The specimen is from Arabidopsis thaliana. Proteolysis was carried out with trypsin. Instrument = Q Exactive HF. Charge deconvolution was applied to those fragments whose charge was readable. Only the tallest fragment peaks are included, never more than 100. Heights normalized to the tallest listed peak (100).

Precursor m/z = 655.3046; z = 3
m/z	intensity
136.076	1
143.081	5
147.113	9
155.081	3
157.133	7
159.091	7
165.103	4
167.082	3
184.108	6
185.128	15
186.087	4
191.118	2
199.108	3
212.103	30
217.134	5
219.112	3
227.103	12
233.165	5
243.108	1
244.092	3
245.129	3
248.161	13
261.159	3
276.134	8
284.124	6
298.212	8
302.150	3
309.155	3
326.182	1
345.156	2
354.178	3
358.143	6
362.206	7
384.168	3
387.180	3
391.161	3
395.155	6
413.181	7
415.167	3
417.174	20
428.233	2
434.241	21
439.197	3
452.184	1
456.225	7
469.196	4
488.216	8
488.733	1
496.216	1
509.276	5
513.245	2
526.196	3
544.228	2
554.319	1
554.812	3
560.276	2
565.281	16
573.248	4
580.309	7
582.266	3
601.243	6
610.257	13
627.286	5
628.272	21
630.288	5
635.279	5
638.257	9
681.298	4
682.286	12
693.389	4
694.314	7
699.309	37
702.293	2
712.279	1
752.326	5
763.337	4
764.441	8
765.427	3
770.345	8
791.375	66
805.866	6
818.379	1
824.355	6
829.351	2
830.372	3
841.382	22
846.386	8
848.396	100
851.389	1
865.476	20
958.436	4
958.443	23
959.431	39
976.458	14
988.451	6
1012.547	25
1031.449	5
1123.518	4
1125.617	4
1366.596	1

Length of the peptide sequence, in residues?
18 residues in total.

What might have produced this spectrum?
AAPNPFGDAFQGPEMWTK [near certain]

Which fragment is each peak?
{"143.081": "b(2)", "147.113": "y(1)", "155.081": "internal GP", "159.091": "immonium W", "184.108": "internal PN-CO", "186.087": "internal QG", "191.118": "internal AF-CO", "199.108": "internal PE-CO", "212.103": "internal PN", "217.134": "internal PF-CO", "219.112": "internal AF", "227.103": "internal PE", "244.092": "internal GDA", "245.129": "internal PF", "248.161": "y(2)", "276.134": "internal FQ", "284.124": "internal GPE", "302.150": "internal PFG", "309.155": "internal PNP", "326.182": "a(4)", "354.178": "b(4)", "358.143": "internal PEM", "387.180": "y(6)-H2O++", "391.161": "internal FGDA", "415.167": "internal GPEM", "417.174": "internal PFGD", "434.241": "y(3)", "456.225": "internal PNPF", "488.216": "internal PFGDA", "488.733": "y(8)++", "513.245": "internal PNPFG", "565.281": "y(4)", "628.272": "internal PNPFGD", "635.279": "internal PFGDAF", "694.314": "y(5)", "752.326": "b(8)-H2O", "770.345": "b(8)", "791.375": "y(6)", "805.866": "y(14)++", "824.355": "b(9)-NH3", "830.372": "y(7)-H2O", "841.382": "b(9)", "848.396": "y(7)", "958.443": "y(8)-H2O", "959.431": "y(8)-NH3", "976.458": "y(8)", "988.451": "b(10)", "1123.518": "y(9)", "1366.596": "y(12)"}

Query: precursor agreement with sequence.
Theory gives m/z 655.3051; the error is then -0.7 ppm.